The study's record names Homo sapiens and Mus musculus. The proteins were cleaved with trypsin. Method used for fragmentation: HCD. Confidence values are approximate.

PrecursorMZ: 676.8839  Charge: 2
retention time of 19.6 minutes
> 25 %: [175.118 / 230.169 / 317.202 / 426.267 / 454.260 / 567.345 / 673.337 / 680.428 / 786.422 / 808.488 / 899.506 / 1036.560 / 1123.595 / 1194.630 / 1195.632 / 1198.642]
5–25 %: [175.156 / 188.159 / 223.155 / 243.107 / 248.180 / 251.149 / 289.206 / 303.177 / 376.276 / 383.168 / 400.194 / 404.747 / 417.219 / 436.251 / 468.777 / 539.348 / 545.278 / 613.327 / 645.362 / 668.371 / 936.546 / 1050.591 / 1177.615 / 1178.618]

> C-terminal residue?
The residue is arginine (R).

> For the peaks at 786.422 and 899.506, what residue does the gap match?
Peak-to-peak difference 113.084; matches leucine or isoleucine (L/I), residue mass 113.084.

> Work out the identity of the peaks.
y1 +R at 175.118, y2 +Q at 303.177, y3 +N at 417.219, y4 +Q at 545.278, y5 +Q at 673.337, y6 +L at 786.422, y7 +L at 899.506, y8 +H at 1036.560, b1 +(tmt)-S at 317.202, b2 +H at 454.260, b3 +L at 567.345, b4 +L at 680.428, b5 +Q at 808.488, b5(2+) at 404.747, b6 +Q at 936.546, b6(2+) at 468.777, b7 +N at 1050.591, y3-NH3 at 400.194, b2-H2O at 436.251, a1 at 289.206, a2 at 426.267, a3 at 539.348, precursor-NH3(2+) at 668.371, int(HL-CO) at 223.155, int(QN) at 243.107, int(HL) at 251.149, intact tag at 230.169

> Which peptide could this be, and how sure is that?
(tmt)-SHLLQQNQR [very strong]

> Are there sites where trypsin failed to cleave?
None were missed.

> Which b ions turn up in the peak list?
b1, b2, b3, b4, b5, b6 and b7.

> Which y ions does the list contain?
y1, y2, y3, y4, y5, y6, y7 and y8.

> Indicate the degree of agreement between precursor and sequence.
The calculated value is m/z 676.8834, and the resulting error is +0.7 ppm.